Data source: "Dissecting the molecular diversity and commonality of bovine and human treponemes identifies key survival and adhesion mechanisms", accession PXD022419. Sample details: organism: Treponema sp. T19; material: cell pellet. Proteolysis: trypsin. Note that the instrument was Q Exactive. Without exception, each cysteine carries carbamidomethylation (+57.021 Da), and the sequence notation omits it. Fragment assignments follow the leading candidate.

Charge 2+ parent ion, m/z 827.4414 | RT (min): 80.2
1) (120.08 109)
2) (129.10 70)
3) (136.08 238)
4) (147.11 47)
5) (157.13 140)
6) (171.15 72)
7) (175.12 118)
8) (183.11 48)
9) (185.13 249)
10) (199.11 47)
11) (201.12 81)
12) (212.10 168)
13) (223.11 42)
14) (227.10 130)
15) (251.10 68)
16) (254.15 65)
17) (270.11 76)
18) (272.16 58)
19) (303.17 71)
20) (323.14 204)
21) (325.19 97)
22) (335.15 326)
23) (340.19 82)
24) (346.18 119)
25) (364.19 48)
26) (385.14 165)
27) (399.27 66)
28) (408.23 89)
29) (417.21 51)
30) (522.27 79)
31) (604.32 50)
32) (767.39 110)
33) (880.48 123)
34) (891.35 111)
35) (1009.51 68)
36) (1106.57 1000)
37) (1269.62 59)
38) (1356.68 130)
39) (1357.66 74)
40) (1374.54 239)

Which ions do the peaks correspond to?
175.12 (y1) | 604.32 (y5) | 767.39 (y6) | 880.48 (y7) | 1009.51 (y8) | 1106.57 (y9) | 1269.62 (y10) | 1356.68 (y11) | 185.13 (b2) | 157.13 (a2) | 183.11 (internal-IS-H2O) | 199.11 (internal-PE-CO) | 201.12 (internal-IS) | 223.11 (internal-SY-CO) | 227.10 (internal-PE) | 251.10 (internal-SY) | 254.15 (internal-AIS-H2O) | 272.16 (internal-AIS) | 340.19 (internal-PEI) | 346.18 (internal-ISY-H2O) | 364.19 (internal-ISY) | 136.08 (immonium Y)

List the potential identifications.
IAISYPEIYAMQVR (0.99)

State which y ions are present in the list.
y1, y5, y6, y7, y8, y9, y10 and y11.

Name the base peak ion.
m/z 1106.57 represents y9, namely the last 9 residues (PEIYAMQVR), charge 1+.